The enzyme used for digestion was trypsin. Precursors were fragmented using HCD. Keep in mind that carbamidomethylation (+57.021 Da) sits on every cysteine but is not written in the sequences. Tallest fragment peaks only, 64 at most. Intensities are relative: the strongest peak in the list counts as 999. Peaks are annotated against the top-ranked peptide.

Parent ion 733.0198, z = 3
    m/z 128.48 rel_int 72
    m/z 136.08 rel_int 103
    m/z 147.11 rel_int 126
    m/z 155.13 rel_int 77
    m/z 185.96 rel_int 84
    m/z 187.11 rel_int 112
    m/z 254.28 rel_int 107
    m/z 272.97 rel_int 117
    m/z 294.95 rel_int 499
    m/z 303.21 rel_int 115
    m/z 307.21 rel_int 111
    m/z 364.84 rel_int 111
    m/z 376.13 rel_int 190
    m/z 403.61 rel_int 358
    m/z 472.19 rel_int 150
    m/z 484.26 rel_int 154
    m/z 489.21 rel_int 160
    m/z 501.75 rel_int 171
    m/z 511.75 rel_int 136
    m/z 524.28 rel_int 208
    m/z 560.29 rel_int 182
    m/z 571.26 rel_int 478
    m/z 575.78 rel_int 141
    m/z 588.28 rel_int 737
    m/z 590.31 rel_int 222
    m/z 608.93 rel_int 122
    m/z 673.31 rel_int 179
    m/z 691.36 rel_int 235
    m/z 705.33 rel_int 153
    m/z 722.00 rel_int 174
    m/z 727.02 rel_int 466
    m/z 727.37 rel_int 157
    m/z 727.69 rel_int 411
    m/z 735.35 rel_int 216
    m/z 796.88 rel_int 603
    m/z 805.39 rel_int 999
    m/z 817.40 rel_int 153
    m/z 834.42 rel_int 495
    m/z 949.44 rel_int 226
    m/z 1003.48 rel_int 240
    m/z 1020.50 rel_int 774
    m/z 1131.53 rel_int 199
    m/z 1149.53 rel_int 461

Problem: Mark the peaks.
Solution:
* 147.11 = y_1+ +K
* 303.21 = y_3+ +GV
* 590.31 = y_6+ +SEA
* 691.36 = y_7+ +T
* 805.39 = y_8+ +N
* 1020.50 = y_10+ +NT
* 1149.53 = y_11+ +E
* 376.13 = b_4+
* 489.21 = b_5+ +L
* 588.28 = b_6+ +V
* 735.35 = b_7+ +F
* 834.42 = b_8+ +V
* 949.44 = b_9+ +D
* 1003.48 = y_10-NH3+
* 501.75 = y_10-H2O++
* 1131.53 = y_11-H2O+
* 673.31 = y_13-H2O++
* 796.88 = y_15-NH3++
* 472.19 = b_5-NH3+
* 524.28 = b_6-CH4SO+
* 571.26 = b_6-NH3+
* 817.40 = b_8-NH3+
* 727.02 = prec-H2O+++

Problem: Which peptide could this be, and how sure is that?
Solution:
- GGNM[Oxidation]LVFVDVENTNTSEAGVK, 0.99

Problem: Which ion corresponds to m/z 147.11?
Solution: The ion at m/z 147.11 is y_1+, corresponding to the last residue (K), charge 1+.